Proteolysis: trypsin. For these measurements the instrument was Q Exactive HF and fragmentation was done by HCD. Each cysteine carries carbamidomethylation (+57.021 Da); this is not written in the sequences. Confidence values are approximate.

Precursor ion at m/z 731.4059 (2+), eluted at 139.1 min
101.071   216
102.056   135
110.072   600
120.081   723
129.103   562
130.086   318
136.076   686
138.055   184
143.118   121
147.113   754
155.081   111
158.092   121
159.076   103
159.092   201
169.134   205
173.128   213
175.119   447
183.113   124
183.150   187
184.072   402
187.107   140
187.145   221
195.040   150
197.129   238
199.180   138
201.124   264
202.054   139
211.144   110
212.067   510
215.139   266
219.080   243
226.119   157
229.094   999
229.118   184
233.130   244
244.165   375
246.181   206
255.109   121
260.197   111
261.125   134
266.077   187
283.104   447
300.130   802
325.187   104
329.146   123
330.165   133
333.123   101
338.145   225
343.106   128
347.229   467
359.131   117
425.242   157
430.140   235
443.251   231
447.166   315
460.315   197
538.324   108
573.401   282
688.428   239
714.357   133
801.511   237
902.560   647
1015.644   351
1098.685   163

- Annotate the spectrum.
  - y1, 147.113
- y2, 246.181
- y3, 347.229
- y4, 460.315
- y5, 573.401
- y6, 688.428
- y7, 801.511
- y8, 902.560
- y9, 1015.644
- b2, 229.094
- b3, 300.130
- b4, 447.166
- y1-18, 129.103
- y1-17, 130.086
- y10-64, 1098.685
- b2-17, 212.067
- b3-17, 283.104
- b4-17, 430.140
- TV-28 internal, 173.128
- TV-18 internal, 183.113
- IT-28 internal, 187.145
- IT-18 internal, 197.129
- TV internal, 201.124
- IT internal, 215.139
- AM(ox) internal, 219.080
- ID internal, 229.118
- M(ox)I-28 internal, 233.130
- M(ox)I internal, 261.125
- TID internal, 330.165
- NAM(ox) internal, 333.123
- ITID internal, 443.251

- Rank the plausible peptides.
  NNAM(ox)ITIDLLTVK [firm]

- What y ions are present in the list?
  y1, y2, y3, y4, y5, y6, y7, y8 and y9.